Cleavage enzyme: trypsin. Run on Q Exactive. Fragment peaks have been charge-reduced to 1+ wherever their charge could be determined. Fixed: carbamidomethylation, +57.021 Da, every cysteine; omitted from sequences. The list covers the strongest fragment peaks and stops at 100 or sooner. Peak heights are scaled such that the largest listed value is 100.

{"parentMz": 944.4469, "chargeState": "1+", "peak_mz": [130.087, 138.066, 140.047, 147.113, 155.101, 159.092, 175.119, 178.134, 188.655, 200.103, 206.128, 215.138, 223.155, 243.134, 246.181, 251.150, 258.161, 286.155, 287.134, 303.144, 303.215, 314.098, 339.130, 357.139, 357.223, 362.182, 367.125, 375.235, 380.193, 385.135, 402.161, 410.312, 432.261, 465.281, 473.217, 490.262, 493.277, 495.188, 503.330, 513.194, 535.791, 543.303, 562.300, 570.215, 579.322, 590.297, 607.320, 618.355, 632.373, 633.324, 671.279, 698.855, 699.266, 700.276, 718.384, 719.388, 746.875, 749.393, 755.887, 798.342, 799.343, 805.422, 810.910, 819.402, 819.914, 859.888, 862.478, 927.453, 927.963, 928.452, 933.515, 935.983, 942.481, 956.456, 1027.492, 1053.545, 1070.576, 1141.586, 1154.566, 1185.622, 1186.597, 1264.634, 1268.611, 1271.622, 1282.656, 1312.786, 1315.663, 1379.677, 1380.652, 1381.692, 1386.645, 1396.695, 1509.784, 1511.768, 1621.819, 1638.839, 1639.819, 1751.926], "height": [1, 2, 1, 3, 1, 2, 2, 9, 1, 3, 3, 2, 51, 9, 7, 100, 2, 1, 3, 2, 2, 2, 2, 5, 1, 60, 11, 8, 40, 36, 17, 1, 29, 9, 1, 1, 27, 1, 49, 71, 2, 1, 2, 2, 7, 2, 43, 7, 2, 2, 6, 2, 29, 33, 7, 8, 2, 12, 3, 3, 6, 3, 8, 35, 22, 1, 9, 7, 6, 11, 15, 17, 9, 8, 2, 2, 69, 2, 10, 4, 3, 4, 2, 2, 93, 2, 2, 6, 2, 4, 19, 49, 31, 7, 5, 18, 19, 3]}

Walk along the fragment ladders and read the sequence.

Precursor m/z 944.4469, charge 1+, neutral mass 943.440 Da.

y-ion series, C-terminus onward, starting at 19.018 (water plus a proton):
y1 147.113: +128.095 = K
y2 246.181: +99.068 = V
y3 432.261: +186.080 = W
y(n) 718.384: +286.123 = an unassigned stretch
From: last y ion; to: whole peptide (MH+); difference: 226.06 = an unassigned stretch

Beginning at a proton (1.007), read the b ions from the N-terminus:
b(n) 314.098: +313.091 = an unassigned stretch
b(n) 385.135: +71.037 = A
b(n) 513.194: +128.059 = Q
b(n) 699.266: +186.072 = W
b(n) 798.342: +99.076 = V
Going from the last b ion to the whole peptide (MH+ minus water): 128.09 = K

Joining the ladders at b 314.098 and y 718.384: 87.03 = S

Result: {226.06}SAQWVK, incomplete where a mass is shown.

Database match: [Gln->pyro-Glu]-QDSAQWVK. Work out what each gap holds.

- [Gln->pyro-Glu]-QD: calculated 226.059, observed 226.06
Its calculated mass is 943.440 Da, and the precursor gives 943.440.

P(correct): 0.99
Annotation: 513.194 b(5), 385.135 b(4), 699.266 b(6), 432.261 y(3), 367.125 b(4)-18, 246.181 y(2), 718.384 y(6), 671.279 a(6), 357.139 a(4), 798.342 b(7), 147.113 y(1), 314.098 b(3), 159.092 immonium W, 495.188 b(5)-18